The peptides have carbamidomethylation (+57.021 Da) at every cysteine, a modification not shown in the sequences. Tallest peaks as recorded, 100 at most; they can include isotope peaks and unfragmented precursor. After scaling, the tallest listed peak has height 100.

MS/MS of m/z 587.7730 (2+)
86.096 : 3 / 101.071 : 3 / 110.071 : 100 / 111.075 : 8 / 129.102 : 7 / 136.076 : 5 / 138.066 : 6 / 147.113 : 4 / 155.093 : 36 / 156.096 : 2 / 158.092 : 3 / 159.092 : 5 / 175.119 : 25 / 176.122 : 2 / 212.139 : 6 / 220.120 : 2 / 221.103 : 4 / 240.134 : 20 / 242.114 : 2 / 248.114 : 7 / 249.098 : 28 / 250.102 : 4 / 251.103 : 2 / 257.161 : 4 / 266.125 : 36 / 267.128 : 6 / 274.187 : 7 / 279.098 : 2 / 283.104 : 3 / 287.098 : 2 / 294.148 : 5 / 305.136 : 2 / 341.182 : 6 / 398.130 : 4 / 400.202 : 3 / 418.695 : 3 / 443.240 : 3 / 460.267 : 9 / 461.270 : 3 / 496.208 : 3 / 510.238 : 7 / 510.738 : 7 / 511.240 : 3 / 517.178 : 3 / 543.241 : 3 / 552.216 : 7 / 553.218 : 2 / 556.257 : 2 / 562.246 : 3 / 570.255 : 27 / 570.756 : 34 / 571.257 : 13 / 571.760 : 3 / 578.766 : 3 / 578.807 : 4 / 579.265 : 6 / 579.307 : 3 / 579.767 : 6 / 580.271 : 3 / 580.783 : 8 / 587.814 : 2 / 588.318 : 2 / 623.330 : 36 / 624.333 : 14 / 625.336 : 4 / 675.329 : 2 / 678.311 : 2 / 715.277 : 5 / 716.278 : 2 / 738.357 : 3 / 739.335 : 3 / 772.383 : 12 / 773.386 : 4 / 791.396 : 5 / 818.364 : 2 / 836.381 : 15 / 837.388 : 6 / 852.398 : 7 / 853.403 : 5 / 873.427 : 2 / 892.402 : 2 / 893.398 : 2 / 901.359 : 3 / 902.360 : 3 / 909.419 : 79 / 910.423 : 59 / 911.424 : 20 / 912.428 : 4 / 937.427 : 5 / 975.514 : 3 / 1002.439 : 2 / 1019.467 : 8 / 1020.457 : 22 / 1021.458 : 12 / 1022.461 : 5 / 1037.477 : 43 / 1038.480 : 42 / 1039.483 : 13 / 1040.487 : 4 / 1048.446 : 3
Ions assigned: Q immonium = 101.071, H immonium = 110.071, H immonium iso1 = 111.075, Y immonium = 136.076, y1-NH3 = 158.092, W immonium = 159.092, y1 = 175.119, y1 iso1 = 176.122, b2-H2O = 248.114, b2-NH3 = 249.098, b2-NH3 iso1 = 250.102, internal-DY-CO = 251.103, y2-NH3 = 257.161, b2 = 266.125, b2 iso1 = 267.128, y2 = 274.187, internal-DY = 279.098, internal-GND = 287.098, b3-H2O = 305.136, y3-NH3 = 443.240, y3 = 460.267, y3 iso1 = 461.270, y8-H2O²⁺ = 510.238, y8-H2O²⁺ iso1 = 510.738, y8-H2O²⁺ iso2 = 511.240, b5 = 552.216, b5 iso1 = 553.218, parent-H2O²⁺ = 578.766, parent-NH3²⁺ = 579.265, parent-NH3²⁺ iso1 = 579.767, parent-NH3²⁺ iso2 = 580.271, y4 = 623.330, y4 iso1 = 624.333, y4 iso2 = 625.336, b6 = 715.277, b6 iso1 = 716.278, y5 = 738.357, y6 = 852.398, y6 iso1 = 853.403, y7-NH3 = 892.402, y7-NH3 iso1 = 893.398, b7 = 901.359, b7 iso1 = 902.360, y7 = 909.419, y7 iso1 = 910.423, y7 iso2 = 911.424, y7 iso3 = 912.428, y8-H2O = 1019.467, y8-NH3 = 1020.457, y8-NH3 iso1 = 1021.458, y8-NH3 iso2 = 1022.461, y8 = 1037.477, y8 iso1 = 1038.480, y8 iso2 = 1039.483, y8 iso3 = 1040.487
Best match: HQGNDYWVR
P(correct): 99%
Alternative assignments: -
Molecular formula: C52H71N17O15; Cleavages seen: 8 of 8; Protein match: NADPH-dependent 7-cyano-7-deazaguanine reductase (queF, A0A0H5B2C2); Position in protein: 33-41; Taxon: Prevotella intermedia

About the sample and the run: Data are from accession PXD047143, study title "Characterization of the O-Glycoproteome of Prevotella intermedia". Biological source: Prevotella intermedia ATCC 25611 = DSM 20706. Sample conditions: strain: ATCC 25611. Proteins were proteolysed with trypsin. Spectrometer: Orbitrap Fusion Lumos.